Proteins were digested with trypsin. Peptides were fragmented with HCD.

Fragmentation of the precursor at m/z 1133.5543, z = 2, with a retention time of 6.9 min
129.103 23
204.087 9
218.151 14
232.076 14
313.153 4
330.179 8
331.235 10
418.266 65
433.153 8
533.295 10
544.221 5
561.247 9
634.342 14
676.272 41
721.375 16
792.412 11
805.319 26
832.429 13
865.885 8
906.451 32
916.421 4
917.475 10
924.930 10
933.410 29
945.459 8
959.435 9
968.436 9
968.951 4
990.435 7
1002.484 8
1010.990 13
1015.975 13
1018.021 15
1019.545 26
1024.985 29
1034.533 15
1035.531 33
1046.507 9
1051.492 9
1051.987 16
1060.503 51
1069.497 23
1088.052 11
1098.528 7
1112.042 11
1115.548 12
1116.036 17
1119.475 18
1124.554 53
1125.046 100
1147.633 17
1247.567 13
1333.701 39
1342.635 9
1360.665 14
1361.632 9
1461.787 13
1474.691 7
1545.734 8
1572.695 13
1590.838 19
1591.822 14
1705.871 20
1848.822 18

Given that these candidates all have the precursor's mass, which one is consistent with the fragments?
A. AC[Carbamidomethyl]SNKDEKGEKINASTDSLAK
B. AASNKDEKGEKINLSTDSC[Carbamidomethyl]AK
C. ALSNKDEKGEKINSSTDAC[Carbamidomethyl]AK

Candidate A: AC[Carbamidomethyl]SNKDEKGEKINASTDSLAK.

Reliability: very high
What each peak is:
mz,ion
218.151,y2 +AK
331.235,y3 +L
418.266,y4 +S
533.295,y5 +D
634.342,y6 +T
721.375,y7 +S
792.412,y8 +A
906.451,y9 +N
1019.545,y10 +I
1147.633,y11 +K
1333.701,y13 +GE
1461.787,y14 +K
1590.838,y15 +E
1705.871,y16 +D
917.475,y17 2+ +K
1018.021,y19 2+ +SN
232.076,b2 +AC[Carbamidomethyl]
433.153,b4 +SN
561.247,b5 +K
676.272,b6 +D
805.319,b7 +E
933.410,b8 +K
990.435,b9 +G
1119.475,b10 +E
1247.567,b11 +K
1360.665,b12 +I
1474.691,b13 +N
1545.734,b14 +A
1848.822,b17 +STD
924.930,b17 2+
968.436,b18 2+ +S
1024.985,b19 2+ +L
1060.503,b20 2+ +A
129.103,y1-H2O
544.221,b5-NH3
1342.635,b12-H2O
916.421,b17-NH3 2+
959.435,b18-H2O 2+
1015.975,b19-H2O 2+
1051.492,b20-H2O 2+
1051.987,b20-NH3 2+
1124.554,prec-H2O 2+
1125.046,prec-NH3 2+
330.179,int. SNK